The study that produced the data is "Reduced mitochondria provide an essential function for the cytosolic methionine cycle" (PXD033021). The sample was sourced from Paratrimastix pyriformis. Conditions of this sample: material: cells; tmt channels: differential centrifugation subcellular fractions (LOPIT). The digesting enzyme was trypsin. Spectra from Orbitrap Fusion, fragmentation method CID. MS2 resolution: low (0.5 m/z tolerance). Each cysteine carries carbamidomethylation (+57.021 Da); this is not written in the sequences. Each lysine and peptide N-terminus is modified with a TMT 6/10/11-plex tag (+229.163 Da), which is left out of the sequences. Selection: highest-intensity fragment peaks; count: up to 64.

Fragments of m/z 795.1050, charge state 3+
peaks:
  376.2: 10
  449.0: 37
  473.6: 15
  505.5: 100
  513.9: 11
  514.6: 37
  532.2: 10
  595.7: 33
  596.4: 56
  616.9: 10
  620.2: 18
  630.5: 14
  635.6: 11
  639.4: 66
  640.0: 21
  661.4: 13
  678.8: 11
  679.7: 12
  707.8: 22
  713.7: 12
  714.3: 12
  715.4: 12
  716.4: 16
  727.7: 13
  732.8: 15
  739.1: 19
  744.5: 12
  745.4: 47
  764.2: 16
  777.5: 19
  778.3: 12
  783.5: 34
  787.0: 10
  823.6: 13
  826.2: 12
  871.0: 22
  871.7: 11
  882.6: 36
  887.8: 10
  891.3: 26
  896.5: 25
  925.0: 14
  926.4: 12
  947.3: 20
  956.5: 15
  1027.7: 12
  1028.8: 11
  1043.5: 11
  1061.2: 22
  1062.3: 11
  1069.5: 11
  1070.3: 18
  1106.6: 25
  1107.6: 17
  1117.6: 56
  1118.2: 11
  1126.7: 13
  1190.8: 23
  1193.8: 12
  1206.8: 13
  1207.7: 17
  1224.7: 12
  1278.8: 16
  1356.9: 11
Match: INASVLSLYSPILYSEGTLN
Assignment confidence: 90%
Chemical formula: C106[13C]4H176N23[15N]O34 | Theoretical neutral mass: 2382.2885 Da | Mass error: +1.9 ppm | Explained intensity: 29% | Cleavages seen: 9 of 19 | Protein's organism: Paratrimastix pyriformis | Termini: one end was not made by the enzyme | Residues whose order the peaks leave open: I1-V5, L6-L8, P11-I12, E16-T18, L19-N20
Fragment annotation:
- 620.2: y6
- 783.5: y7
- 896.5: y8
- 1106.6: y10
- 1193.8: y11
- 714.3: b5
- 1027.7: b8
- 514.6: b8^2
- 1190.8: b9
- 639.4: b10^2
- 744.5: b12^2
- 882.6: b14^2
- 926.4: b15^2
- 1069.5: b18^2
- 630.5: b10-18^2
- 1356.9: y12 or b11-18
- 1107.6: y10 13C